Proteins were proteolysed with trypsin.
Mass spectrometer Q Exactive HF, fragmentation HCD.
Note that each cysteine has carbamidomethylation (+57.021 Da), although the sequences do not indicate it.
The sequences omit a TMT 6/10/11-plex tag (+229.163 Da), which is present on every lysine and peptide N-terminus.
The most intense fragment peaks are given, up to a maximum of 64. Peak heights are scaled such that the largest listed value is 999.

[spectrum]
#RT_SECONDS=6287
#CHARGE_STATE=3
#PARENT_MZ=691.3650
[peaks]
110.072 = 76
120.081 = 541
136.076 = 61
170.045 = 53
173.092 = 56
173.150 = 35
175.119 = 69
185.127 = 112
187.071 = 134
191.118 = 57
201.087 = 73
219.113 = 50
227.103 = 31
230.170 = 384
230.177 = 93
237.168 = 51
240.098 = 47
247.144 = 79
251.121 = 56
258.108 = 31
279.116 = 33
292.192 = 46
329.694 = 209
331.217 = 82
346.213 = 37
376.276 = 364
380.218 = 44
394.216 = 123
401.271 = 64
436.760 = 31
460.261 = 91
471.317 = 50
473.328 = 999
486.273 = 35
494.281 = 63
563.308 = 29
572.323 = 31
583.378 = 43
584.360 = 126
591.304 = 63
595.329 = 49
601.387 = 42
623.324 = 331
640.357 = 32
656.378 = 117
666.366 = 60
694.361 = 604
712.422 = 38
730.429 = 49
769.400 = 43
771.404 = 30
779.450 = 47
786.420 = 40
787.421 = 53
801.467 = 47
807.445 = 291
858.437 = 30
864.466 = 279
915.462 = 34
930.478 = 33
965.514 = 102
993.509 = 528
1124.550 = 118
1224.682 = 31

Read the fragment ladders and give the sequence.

Neutral mass 2071.073 Da (precursor m/z 691.3650, 3+).

y ions: C-terminus first, starting mass water plus a proton (19.018):
y1 376.276: +357.258 = K(+229.16)
y2 473.328: +97.052 = P
y3 601.387: +128.059 = Q
y4 730.429: +129.042 = E
y5 801.467: +71.038 = A
What remains between the final y ion and the whole peptide (MH+)? 1270.61 = an unresolved gap

b series, N-terminal residue first, counted from a proton (1.007):
b1 331.217: +330.210 = T with the terminal +229.16
b2 494.281: +163.064 = Y
b3 623.324: +129.043 = E
b4 694.361: +71.037 = A
b5 807.445: +113.084 = L/I
b6 864.466: +57.021 = G
b7 993.509: +129.043 = E
b8 1124.550: +131.041 = M

From b 1124.550, y 801.467 and the neutral mass: 147.07 = F

Calculated mass 2071.070 Da; matched peptide TYEAIGEMFAEQPK. The steps do not tell L from I, so the letters chosen there are not shown by the ladders.

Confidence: 99%
Matched peaks:
- immonium F, 120.081
- immonium Y, 136.076
- int(EA-CO), 173.092
- int(AI), 185.127
- int(GE), 187.071
- int(FA-CO), 191.118
- int(EA), 201.087
- int(FA), 219.113
- whole tag, 230.170
- y2^2, 237.168
- int(EQ-H2O), 240.098
- int(MF-CO), 251.121
- int(EQ), 258.108
- int(MF), 279.116
- b1, 331.217
- y1, 376.276
- y2, 473.328
- b2, 494.281
- y3-H2O, 583.378
- y3-NH3, 584.360
- a3, 595.329
- y3, 601.387
- b3, 623.324
- a4, 666.366
- b4, 694.361
- y4-H2O, 712.422
- y4, 730.429
- a5, 779.450
- y5, 801.467
- b5, 807.445
- b6, 864.466
- a7, 965.514
- b7, 993.509
- b8, 1124.550